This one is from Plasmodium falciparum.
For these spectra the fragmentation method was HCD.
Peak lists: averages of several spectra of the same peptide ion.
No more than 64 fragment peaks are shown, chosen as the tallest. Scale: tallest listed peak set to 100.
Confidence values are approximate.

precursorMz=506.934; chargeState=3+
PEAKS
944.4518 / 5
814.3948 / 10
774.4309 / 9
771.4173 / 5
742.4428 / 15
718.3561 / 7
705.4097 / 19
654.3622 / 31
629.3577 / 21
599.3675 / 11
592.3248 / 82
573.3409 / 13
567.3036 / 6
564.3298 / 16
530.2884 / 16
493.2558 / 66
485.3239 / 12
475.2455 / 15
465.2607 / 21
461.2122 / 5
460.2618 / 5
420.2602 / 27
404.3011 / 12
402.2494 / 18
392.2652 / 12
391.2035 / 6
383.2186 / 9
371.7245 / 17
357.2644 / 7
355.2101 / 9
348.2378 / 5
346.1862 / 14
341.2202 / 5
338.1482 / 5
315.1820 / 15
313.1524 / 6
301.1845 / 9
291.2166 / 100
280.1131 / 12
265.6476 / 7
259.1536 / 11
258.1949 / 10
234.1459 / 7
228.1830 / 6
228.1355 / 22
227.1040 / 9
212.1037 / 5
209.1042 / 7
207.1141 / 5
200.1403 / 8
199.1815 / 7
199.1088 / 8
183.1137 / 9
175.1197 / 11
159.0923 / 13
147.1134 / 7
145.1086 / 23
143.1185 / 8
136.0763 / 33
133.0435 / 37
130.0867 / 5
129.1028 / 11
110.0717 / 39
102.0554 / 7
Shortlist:
1) [+144.1021]-NSFVLC[+57.0215]FSEK[+144.1021]	confident
Theoretical neutral mass: 1517.7792 Da | Matched intensity: 50% | Order not shown by the fragments: F7-S8
Ion assignments: y1+ (291.2166); b4+ (592.3248); b3+ (493.2558); immonium C(cam) (133.0435); y4+ (654.3622); y2+ (420.2602); intact tag (145.1086); a3+ (465.2607); b5+ (705.4097); y2-H2O+ (402.2494); a4+ (564.3298); b3-H2O+ (475.2455); b2+ (346.1862); b1+ (259.1536); y5+ (814.3948); immonium E (102.0554)